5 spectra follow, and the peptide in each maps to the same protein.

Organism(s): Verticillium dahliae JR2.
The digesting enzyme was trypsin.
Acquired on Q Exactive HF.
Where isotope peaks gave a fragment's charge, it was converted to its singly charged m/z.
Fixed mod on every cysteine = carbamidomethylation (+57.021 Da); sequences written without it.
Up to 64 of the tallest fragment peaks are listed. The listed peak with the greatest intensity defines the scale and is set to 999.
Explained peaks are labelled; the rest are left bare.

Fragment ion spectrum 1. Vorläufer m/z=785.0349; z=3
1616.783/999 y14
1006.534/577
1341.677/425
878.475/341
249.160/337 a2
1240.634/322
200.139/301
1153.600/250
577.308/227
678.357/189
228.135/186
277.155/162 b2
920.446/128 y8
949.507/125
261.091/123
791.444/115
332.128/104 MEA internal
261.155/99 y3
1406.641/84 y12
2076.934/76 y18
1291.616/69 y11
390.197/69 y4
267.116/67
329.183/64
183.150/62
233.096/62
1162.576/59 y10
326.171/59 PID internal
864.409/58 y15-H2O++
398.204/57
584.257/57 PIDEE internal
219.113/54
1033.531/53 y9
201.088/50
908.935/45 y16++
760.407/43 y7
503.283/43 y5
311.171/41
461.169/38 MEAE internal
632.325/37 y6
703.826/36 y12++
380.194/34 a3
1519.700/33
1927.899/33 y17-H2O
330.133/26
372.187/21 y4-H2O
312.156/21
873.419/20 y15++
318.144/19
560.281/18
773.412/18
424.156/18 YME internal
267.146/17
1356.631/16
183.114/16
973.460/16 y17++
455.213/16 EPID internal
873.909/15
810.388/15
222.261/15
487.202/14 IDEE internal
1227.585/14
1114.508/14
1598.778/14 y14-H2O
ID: IYMEAEPIDEELCKEIEGGK, 0.99

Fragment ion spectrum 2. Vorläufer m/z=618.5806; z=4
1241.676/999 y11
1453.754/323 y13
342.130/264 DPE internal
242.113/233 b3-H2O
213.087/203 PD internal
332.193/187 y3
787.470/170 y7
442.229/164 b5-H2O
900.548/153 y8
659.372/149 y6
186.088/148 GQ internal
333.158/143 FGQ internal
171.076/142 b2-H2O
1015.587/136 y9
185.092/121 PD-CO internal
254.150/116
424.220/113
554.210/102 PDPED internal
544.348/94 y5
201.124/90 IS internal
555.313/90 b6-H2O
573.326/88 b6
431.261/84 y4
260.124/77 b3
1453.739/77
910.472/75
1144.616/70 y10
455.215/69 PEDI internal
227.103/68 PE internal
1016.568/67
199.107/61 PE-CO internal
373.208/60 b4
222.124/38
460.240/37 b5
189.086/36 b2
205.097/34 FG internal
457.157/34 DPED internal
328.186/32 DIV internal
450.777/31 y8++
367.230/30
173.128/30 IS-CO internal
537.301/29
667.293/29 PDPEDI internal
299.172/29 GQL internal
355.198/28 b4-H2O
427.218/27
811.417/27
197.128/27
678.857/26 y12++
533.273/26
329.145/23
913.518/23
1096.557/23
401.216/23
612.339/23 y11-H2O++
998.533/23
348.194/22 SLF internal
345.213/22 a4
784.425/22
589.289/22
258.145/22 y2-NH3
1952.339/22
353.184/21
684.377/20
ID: STAISLFGQLPDPEDIKDIVGQK, 0.99

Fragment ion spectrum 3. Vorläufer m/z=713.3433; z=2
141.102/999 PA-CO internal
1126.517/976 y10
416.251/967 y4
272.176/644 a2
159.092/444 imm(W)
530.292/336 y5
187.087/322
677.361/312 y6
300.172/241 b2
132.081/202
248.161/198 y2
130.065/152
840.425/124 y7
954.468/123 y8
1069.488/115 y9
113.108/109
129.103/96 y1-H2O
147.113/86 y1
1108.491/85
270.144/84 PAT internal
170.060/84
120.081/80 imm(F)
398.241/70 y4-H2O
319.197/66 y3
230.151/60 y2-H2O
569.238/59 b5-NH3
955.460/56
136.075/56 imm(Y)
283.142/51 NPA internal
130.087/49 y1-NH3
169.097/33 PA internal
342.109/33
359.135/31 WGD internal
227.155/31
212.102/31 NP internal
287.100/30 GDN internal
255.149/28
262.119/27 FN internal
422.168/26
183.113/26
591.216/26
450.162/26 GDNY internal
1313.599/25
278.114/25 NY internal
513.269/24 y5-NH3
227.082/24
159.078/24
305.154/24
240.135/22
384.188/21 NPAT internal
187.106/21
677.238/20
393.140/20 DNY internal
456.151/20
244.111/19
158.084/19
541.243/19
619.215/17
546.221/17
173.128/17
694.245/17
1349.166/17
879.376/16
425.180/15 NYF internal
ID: LWGDNYFNPATK, 0.95 / WLGDNYFNPATK, 0.05

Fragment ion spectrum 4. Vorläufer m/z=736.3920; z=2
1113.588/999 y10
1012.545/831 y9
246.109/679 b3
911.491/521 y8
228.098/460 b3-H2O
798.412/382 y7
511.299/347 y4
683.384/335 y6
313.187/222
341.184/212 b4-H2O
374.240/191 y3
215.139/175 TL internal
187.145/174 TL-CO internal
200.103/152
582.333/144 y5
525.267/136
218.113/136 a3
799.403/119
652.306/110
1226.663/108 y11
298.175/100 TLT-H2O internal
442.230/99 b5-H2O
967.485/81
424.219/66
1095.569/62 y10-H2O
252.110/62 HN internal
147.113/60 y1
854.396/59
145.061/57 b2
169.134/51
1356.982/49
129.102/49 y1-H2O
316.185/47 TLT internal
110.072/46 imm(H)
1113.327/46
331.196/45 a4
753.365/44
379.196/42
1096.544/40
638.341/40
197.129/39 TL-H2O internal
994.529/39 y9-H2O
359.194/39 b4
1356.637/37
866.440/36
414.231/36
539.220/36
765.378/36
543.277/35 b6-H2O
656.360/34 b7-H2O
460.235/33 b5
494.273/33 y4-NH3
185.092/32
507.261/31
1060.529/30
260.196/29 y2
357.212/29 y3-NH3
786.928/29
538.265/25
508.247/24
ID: SGTLTTLDTAHNLK, 0.99

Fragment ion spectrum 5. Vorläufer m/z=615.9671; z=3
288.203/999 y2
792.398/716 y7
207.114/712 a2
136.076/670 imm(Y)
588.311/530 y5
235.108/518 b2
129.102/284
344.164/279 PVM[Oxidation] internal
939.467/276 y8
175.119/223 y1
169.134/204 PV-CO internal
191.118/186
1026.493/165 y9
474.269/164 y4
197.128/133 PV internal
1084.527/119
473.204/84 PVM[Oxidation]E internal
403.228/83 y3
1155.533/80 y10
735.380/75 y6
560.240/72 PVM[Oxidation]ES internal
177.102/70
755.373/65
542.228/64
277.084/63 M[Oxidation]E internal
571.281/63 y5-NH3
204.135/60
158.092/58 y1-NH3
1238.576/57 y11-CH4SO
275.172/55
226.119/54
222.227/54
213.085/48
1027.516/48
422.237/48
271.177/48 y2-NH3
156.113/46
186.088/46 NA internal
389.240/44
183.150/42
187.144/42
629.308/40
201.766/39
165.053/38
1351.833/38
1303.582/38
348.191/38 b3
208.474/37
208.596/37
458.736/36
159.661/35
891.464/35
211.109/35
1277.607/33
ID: AYLPVM[Oxidation]ESFGFNADLR, 0.99

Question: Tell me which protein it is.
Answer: Elongation factor 2 (BJF96_g2398, A0A2J8CTE7).

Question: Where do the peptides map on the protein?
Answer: STAISLFGQLPDPEDIKDIVGQK (72-94), LWGDNYFNPATK (246-257), SGTLTTLDTAHNLK (467-480), IYMEAEPIDEELCKEIEGGK (587-606), AYLPVMESFGFNADLR (771-786).

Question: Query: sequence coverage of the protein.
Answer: That is 85 of 844 residues, so 10%.